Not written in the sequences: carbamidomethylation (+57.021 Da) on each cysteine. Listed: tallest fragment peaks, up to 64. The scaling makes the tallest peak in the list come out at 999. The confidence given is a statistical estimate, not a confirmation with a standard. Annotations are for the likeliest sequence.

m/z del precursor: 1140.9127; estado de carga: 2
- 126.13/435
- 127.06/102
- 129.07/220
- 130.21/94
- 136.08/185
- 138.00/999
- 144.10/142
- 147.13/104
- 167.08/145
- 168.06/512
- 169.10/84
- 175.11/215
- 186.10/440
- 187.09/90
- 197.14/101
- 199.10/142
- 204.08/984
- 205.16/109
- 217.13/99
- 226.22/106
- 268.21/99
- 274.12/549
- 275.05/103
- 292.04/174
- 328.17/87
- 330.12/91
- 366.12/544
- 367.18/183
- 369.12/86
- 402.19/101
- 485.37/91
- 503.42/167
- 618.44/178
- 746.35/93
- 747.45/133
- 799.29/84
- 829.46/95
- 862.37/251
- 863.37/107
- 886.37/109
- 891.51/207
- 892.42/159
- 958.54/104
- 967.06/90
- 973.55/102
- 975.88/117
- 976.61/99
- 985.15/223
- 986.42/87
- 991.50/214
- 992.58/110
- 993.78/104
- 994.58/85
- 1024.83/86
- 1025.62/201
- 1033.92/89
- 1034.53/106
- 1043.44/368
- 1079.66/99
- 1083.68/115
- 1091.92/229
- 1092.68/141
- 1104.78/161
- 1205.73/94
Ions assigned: 175.11 [y1] | 199.10 [b2-H2O] | 217.13 [b2] | 274.12 [y2] | 366.12 [b3-H2O] | 367.18 [b3-H2O M+1] | 402.19 [y3] | 503.42 [y4] | 618.44 [y5] | 747.45 [y6] | 862.37 [y7] | 863.37 [y7 M+1] | 973.55 [y8-H2O] | 991.50 [y8] | 992.58 [y8 M+1] | 1091.92 [prec-H3PO4²⁺] | 1104.78 [y9] | 1205.73 [y10]
Sequences that fit:
1) ESS(+79.97)ES(+79.97)T(+79.97)NTTIEDEDTKVR, 0.15
2) ES(+79.97)S(+79.97)EST(+79.97)NTTIEDEDTKVR, 0.10
3) ES(+79.97)S(+79.97)ES(+79.97)TNTTIEDEDTKVR, 0.10
4) ES(+79.97)S(+79.97)ESTNT(+79.97)TIEDEDTKVR, 0.10
Localization is not certain.
Measured neutral mass: 2279.811 Da

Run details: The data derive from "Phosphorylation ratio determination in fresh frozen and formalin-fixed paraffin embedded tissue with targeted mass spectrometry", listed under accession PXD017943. This one is from Homo sapiens. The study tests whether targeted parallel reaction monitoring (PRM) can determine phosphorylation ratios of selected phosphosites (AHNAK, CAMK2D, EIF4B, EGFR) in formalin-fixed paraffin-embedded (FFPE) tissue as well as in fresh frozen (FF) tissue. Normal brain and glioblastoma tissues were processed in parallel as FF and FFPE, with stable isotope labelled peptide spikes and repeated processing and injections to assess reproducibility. The sample: material: fresh frozen brain tissue; clinical group: normal brain. Instrument used: Orbitrap Fusion Lumos. Fragment tolerance: 0.5 m/z.